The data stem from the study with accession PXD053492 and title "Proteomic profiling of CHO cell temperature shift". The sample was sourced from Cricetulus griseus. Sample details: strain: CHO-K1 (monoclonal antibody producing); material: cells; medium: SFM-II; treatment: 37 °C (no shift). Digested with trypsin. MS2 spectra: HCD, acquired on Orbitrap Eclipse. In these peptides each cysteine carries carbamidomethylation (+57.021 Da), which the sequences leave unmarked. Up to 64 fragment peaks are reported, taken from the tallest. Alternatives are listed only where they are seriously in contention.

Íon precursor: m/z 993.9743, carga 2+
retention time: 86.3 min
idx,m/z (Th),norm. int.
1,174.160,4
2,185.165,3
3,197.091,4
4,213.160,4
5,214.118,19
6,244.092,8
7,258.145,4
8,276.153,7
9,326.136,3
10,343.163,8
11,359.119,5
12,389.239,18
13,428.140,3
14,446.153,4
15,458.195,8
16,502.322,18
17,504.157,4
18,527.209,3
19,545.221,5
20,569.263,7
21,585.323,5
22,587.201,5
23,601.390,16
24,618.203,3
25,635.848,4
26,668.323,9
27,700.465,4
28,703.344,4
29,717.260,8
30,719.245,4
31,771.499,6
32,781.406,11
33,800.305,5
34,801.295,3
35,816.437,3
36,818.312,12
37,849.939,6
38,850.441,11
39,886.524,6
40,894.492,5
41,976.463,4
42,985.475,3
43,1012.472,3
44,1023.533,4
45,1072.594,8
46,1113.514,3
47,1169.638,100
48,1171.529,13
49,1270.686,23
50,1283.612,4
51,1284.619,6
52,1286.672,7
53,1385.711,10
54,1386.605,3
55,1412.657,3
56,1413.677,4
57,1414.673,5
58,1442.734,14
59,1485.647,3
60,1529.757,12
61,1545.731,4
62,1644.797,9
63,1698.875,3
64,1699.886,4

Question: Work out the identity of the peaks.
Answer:
* 276.15 = y(2) +EK
* 389.24 = y(3) +L
* 502.32 = y(4) +I
* 601.39 = y(5) +V
* 700.47 = y(6) +V
* 771.50 = y(7) +A
* 886.52 = y(8) +D
* 1072.59 = y(10) +GE
* 1169.64 = y(11) +P
* 585.32 = y(11)^2
* 1270.69 = y(12) +T
* 635.85 = y(12)^2
* 1385.71 = y(13) +D
* 1442.73 = y(14) +G
* 1529.76 = y(15) +S
* 1644.80 = y(16) +D
* 214.12 = b(2) +VN
* 343.16 = b(3) +E
* 458.20 = b(4) +D
* 545.22 = b(5) +S
* 717.26 = b(7) +GD
* 818.31 = b(8) +T
* 1485.65 = b(15)
* 258.15 = y(2)-H2O
* 197.09 = b(2)-NH3
* 326.14 = b(3)-NH3
* 527.21 = b(5)-H2O
* 800.31 = b(8)-H2O
* 801.30 = b(8)-NH3
* 985.48 = p-NH3^2
* 185.17 = int(VI-CO)
* 213.16 = int(VI)
* 244.09 = int(NE)
* 359.12 = int(NED)
* 446.15 = int(NEDS)

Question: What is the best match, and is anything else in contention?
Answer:
1. VNEDSGDTPGEDAVVILEK (confident, 99%)